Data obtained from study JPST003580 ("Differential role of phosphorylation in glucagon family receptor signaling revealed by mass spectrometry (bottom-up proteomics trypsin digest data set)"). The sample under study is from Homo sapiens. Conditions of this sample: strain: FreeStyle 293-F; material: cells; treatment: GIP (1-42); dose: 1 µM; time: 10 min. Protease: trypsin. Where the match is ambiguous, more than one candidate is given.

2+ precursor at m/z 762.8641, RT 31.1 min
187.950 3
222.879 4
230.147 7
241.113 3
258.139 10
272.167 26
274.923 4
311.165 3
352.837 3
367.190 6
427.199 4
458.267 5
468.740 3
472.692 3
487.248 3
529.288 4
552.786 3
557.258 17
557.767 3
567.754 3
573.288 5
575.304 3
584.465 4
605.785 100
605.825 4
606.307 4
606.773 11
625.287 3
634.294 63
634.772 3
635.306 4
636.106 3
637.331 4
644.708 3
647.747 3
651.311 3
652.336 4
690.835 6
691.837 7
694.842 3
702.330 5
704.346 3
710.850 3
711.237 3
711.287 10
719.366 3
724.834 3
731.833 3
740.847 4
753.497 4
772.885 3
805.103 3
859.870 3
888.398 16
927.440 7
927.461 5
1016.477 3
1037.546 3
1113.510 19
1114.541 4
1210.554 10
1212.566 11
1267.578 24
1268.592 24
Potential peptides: unidentified
Precursor neutral mass: 1523.714 Da